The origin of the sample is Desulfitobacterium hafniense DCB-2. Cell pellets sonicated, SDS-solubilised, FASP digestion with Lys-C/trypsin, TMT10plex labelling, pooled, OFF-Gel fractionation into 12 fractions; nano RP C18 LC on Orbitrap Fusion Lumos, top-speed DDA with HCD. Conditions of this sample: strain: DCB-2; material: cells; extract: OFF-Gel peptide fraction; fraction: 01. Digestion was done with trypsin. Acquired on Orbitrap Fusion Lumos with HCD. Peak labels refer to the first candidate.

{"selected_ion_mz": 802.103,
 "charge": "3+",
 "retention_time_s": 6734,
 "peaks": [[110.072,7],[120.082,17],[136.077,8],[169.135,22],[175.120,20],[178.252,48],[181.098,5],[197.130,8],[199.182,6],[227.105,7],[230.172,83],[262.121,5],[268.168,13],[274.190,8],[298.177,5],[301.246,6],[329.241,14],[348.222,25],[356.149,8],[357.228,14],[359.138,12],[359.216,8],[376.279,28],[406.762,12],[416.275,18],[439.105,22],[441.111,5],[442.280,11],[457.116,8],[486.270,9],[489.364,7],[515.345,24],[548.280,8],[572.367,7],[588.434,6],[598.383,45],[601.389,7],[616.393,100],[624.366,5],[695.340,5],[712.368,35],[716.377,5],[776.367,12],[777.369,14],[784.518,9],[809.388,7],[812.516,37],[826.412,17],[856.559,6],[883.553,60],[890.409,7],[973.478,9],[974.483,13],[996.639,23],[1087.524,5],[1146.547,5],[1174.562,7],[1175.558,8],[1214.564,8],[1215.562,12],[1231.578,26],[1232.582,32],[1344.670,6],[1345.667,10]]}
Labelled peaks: {"immonium F": 120.082, "y1": 175.120, "cleaved tag": 230.172, "PVA internal": 268.168, "y2": 274.190, "VTP internal": 298.177, "a1": 301.246, "b1": 329.241, "PEE internal": 356.149, "y3-CH4SO": 357.228, "b2": 416.275, "y4-CH4SO": 486.270, "b3": 515.345, "b4-H2O": 598.383, "b4": 616.393, "y6-CH4SO": 712.368, "y6": 776.367, "a6": 784.518, "b6": 812.516, "y7-CH4SO": 826.412, "b7": 883.553, "y7": 890.409, "y8-CH4SO": 973.478, "b8": 996.639, "y9-CH4SO": 1087.524, "y10-CH4SO": 1174.562, "y10-CH4SO isotope": 1175.558, "y11-CH4SO": 1231.578, "y11-CH4SO isotope": 1232.582, "y12-CH4SO": 1344.670}
What it could be:
1. (tmt)-VSVTPVALLGSNFNPEEM(ox)VR 0.99
Modified residues: a TMT 6/10/11-plex tag on the N-terminus and oxidation on M18; Chemical formula: C103[13C]4H175N26[15N]O33S; Matched intensity: 64%; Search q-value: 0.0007; Source protein: UPF0210 protein Dhaf_1127 (Dhaf_1127, B8FZW3); Position in protein: 79-98; Taxon: Desulfitobacterium hafniense; Neutral mass: 2403.287 Da; Order not fixed by the main ion series: P5-V6, L9-F13, P15-M18